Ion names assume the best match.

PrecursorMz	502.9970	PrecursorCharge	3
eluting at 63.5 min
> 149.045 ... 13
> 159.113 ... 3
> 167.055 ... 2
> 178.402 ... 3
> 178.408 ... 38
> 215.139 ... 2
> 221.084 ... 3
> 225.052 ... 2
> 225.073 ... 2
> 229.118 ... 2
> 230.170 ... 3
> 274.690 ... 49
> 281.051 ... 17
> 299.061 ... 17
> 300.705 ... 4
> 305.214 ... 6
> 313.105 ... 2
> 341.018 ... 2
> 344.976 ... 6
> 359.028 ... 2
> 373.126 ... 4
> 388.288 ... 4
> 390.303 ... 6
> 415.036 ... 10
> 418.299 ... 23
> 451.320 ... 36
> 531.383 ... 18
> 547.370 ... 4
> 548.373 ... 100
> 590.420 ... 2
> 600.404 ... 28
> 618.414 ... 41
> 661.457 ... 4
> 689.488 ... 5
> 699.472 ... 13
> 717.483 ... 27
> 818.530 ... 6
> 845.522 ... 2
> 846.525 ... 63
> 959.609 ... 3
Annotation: y1 = 451.32 | y2 = 548.37 | y2++ = 274.69 | y3 = 661.46 | b1 = 418.30 | b2 = 531.38 | b3 = 618.41 | b4 = 717.48 | b5 = 846.53 | b6 = 959.61 | b3-H2O = 600.40 | b4-H2O = 699.47 | a1 = 390.30 | a3 = 590.42 | a4 = 689.49 | a5 = 818.53 | internal VE = 229.12 | intact tag = 305.21
Best match: [TMTpro]-ILSVELPK[TMTpro] (very high)
Matched intensity: 75%; Cleavages seen: 7 of 7; Organism: Homo sapiens; Stretches of unproven order: none

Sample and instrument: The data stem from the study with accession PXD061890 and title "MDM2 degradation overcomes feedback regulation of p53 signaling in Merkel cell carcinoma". The sample is from Homo sapiens. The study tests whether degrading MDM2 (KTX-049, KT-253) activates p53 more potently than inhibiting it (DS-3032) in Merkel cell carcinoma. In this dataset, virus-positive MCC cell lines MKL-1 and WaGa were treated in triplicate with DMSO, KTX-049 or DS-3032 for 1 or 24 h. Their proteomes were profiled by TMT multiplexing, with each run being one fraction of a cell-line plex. The protein sample was treated with trypsin for digestion. Instrument and fragmentation method: Orbitrap Fusion Lumos, HCD.